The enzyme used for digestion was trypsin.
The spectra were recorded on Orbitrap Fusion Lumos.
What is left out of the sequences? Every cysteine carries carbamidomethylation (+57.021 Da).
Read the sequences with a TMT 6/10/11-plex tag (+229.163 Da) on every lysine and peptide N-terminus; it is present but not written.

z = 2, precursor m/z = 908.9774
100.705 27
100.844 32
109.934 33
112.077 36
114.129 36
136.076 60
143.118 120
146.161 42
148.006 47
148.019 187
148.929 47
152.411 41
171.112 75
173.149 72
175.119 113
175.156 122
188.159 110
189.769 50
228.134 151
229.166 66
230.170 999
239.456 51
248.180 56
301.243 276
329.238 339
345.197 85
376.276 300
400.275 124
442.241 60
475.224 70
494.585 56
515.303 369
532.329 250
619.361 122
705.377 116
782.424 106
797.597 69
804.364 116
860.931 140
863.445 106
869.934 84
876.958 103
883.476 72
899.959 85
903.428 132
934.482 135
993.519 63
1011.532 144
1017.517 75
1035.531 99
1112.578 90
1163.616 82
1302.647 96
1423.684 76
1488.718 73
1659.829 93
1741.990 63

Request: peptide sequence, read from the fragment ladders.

For the precursor at m/z 908.9774 in charge state 2+, the neutral mass is 1815.940 Da.

y ions read from the C-terminal end; the starting point is water plus a proton (19.018):
y1 376.276: +357.258 = K(+229.16)
y3 619.361: +243.085 = tentatively D + Q, or E + N, or G + W, order unknown
y4 782.424: +163.063 = Y
y5 883.476: +101.052 = T
y 1011.532: +128.056 = tentatively Q, or A + G, order unknown
y 1112.578: +101.046 = T
y 1302.647: +190.069 = W(+3.99)
y 1488.718: +186.071 = tentatively W, or A + D, or E + G, order unknown
Whole peptide (MH+) minus the last y ion: 328.23 = V with the terminal +229.16

Reading from the N-terminal end, the b series starts at a proton (1.007):
b1 329.238: +328.231 = V with the terminal +229.16
b2 400.275: +71.037 = A
b3 515.303: +115.028 = D
b4 705.377: +190.074 = W(+3.99)
b6 863.445: +158.068 = tentatively A + S, or G + T, order unknown
b7 934.482: +71.037 = A
b8 1035.531: +101.049 = T

Joining the ladders at b 863.445 and y 1011.532: 57.02 = G

What the steps support is VADW[Trp->Kynurenin]TGATY{243.085}K; they leave the rest open.

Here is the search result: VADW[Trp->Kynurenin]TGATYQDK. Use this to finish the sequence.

QD weighs 243.086, for the gap of 243.085.
The peptide's calculated mass is 1815.941 Da.

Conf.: 0.90
Peak identities:
136.076,immonium Y
230.170,tag ion
301.243,a1
329.238,b1
376.276,y1
400.275,b2
515.303,b3
619.361,y3
705.377,b4
782.424,y4
863.445,b6
883.476,y5
934.482,b7
993.519,y7-18
1011.532,y7
1017.517,b8-18
1035.531,b8
1112.578,y8
1302.647,y9
1488.718,y11